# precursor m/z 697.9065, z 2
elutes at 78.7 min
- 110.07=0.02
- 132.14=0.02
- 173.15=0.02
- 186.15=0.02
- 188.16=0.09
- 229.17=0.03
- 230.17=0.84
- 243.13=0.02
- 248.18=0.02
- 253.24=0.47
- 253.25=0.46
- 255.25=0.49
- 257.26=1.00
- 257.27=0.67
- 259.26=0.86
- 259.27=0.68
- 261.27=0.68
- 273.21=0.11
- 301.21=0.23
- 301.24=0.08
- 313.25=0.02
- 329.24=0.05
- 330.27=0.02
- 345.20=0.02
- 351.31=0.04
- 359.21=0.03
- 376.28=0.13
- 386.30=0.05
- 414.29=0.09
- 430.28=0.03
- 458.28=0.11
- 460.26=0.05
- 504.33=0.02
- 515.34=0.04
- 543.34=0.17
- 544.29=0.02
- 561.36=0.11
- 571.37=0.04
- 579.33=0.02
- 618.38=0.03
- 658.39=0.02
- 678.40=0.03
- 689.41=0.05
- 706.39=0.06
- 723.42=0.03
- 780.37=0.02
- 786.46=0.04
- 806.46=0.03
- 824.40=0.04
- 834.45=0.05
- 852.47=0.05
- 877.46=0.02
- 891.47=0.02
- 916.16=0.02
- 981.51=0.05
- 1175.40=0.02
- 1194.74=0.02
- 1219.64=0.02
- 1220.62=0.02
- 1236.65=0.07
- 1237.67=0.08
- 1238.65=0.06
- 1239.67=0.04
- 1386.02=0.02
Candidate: (tmt)-AIEYQGQK(tmt) - 0.90
PTMs: a TMT 6/10/11-plex tag on the N-terminus and a TMT 6/10/11-plex tag on K8
Molecular formula: C57[13C]8H105N13[15N]2O18
Mass error: +1.0 ppm
Share of listed intensity explained: 24%
Cleavages seen: 7 of 7
Protein match: Uncharacterized protein (MGAL_10B021717, A0A8B6FP69)
Residues: 53-60
Neutral mass: 1393.798 Da
Explained peaks:
* 376.28 = y1
* 504.33 = y2
* 561.36 = y3
* 689.41 = y4
* 852.47 = y5
* 981.51 = y6
* 301.21 = b1
* 414.29 = b2
* 543.34 = b3
* 706.39 = b4
* 834.45 = b5
* 891.47 = b6
* 273.21 = a1
* 386.30 = a2
* 515.34 = a3
* 678.40 = a4
* 806.46 = a5
* 230.17 = tag ion

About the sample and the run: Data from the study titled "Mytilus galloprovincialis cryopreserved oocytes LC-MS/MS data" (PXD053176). Sample: Mytilus galloprovincialis. Recorded for this sample: material: oocytes; multiplexed conditions: seawater control, DMSO 1.5 M, ethylene glycol 1.5 M, each cryoprotectant with flash freezing or monitored slow freezing; fraction: 4. The enzyme used for digestion was trypsin. The mass spectrometer used for acquisition was LTQ Orbitrap Elite.